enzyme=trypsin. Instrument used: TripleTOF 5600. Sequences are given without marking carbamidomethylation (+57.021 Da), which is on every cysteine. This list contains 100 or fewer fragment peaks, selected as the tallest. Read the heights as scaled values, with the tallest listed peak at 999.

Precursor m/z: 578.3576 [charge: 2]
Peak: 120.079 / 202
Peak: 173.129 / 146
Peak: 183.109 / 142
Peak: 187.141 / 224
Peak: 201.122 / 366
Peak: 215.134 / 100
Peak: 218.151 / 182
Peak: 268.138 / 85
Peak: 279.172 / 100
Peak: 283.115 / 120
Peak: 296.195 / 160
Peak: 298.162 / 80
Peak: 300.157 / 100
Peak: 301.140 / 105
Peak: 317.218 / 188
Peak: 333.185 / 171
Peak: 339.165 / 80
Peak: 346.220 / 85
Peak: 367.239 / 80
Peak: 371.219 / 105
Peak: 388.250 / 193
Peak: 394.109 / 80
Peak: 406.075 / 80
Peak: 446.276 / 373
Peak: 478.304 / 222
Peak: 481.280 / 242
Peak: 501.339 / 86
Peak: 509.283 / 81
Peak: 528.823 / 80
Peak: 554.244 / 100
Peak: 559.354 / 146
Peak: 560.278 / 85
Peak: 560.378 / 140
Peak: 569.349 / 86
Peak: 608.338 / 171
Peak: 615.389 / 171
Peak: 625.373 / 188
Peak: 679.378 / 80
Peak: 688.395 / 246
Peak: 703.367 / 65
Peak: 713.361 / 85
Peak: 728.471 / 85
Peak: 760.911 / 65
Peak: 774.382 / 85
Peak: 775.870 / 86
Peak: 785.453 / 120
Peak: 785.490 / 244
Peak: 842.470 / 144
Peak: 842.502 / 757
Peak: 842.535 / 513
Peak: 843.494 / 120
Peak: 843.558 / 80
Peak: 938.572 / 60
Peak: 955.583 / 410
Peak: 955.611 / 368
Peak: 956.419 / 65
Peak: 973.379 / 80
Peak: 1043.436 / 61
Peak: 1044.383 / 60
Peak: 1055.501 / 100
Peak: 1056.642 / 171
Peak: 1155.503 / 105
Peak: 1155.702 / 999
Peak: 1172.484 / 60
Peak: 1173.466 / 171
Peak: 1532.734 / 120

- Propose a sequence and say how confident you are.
  VTIGGLNLAVAK
Probability correct: 99%

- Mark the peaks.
  * 842.502 = y9
* 955.583 = y10
* 201.122 = b2
* 785.490 = y8
* 478.304 = y10++
* 388.250 = y4
* 317.218 = y3
* 218.151 = y2
* 1056.642 = y11
* 615.389 = y6
* 296.195 = b3-H2O
* 173.129 = a2
* 569.349 = parent-H2O++
* 501.339 = y5
* 728.471 = y7
* 528.823 = y11++
* 938.572 = b10
Probable second peptide in the scan: AQDEHDEFAELLASR/3 at m/z 577.60, with y3 333.185, y4 446.276, y5 559.354, y6 688.395